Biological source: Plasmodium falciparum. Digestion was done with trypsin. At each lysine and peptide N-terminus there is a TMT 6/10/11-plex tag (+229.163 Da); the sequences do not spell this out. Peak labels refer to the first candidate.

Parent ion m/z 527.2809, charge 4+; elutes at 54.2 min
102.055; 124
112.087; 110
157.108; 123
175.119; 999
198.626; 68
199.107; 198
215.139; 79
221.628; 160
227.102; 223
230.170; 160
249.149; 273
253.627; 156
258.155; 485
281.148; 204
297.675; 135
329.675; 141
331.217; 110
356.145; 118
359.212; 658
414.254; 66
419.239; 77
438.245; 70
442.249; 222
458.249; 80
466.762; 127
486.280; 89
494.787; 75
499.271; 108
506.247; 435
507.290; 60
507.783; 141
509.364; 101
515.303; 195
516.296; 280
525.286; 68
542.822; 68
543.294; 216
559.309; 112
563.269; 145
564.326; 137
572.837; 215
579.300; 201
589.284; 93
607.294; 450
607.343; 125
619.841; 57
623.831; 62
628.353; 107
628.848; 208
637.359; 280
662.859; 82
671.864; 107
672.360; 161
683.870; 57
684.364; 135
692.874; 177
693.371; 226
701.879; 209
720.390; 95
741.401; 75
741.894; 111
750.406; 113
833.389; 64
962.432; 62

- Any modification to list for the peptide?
  Yes. To report: oxidation on M2.

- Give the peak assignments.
  102.055	E immonium
112.087	R-NH3 immonium
157.108	y1-H2O+
175.119	y1+
199.107	int(TP)
227.102	int(PE)
230.170	whole tag
331.217	y2+
356.145	int(PEE)
359.212	b1+
442.249	b2-CH4SO+
458.249	y7-NH3++
466.762	y7++
506.247	b2+
507.290	y8-H2O++
507.783	y8-NH3++
516.296	y8++
543.294	b3-CH4SO+
564.326	y9-NH3++
572.837	y9++
579.300	a3+
589.284	b3-H2O+
607.294	b3+
628.353	y10-H2O++
628.848	y10-NH3++
637.359	y10++
692.874	y11-H2O++
693.371	y11-NH3++
701.879	y11++
741.401	y12-H2O++
741.894	y12-NH3++
750.406	y12++
833.389	b5+
962.432	b6+

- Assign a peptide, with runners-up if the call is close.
  EM(ox)TPEEIVNSRPFRR, very high

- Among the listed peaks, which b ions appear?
  b1, b2, b3, b5 and b6.

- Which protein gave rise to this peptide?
  DNA/RNA-binding protein ALBA1 (ALBA1, Q8IAX8), residues 127 to 141.